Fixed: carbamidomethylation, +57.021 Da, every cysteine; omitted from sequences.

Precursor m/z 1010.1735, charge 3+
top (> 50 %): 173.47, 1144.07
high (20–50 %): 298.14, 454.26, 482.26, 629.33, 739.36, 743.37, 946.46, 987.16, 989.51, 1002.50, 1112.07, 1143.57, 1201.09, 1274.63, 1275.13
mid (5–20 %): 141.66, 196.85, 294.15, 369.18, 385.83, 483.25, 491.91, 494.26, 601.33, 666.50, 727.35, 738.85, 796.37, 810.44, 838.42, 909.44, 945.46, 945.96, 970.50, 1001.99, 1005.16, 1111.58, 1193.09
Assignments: 294.15 [y2], 298.14 [b3], 369.18 [b4], 454.26 [a5], 482.26 [b5], 494.26 [y4], 601.33 [a6], 629.33 [b6], 738.85 [y13^2], 743.37 [b7], 909.44 [b9-H2O], 945.46 [y17^2], 945.96 [y17^2 M+1], 946.46 [y17^2 M+2], 970.50 [b19-NH3^2], 1001.99 [y18^2], 1111.58 [y21-CH4SO^2], 1112.07 [y21-CH4SO^2 M+1], 1143.57 [y21^2], 1144.07 [y21^2 M+1]
Rank 1: APEALFNPSVLGLENPGIHEATYNSIM[+15.9949]K
How sure: probable
Mods: oxidation on M27
Elemental formula: C135H210N34O43S
Precursor error: -0.8 ppm
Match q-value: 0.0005
Protein match: Actin Act1 (act1, B6K3G1)
Residues: 257-284
Species: Schizosaccharomyces japonicus

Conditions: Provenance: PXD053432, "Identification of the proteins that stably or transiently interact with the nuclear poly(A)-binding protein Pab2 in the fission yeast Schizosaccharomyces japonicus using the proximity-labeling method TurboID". Sample origin: Schizosaccharomyces japonicus. Experimental condition: material: vegetative cells; genotype: Pab2-TurboID fusion; treatment: bait: Pab2-TurboID proximity labeling; extract: streptavidin enrichment of biotinylated proteins. Proteins were proteolysed with trypsin. Spectra were recorded on Orbitrap Fusion using HCD fragmentation.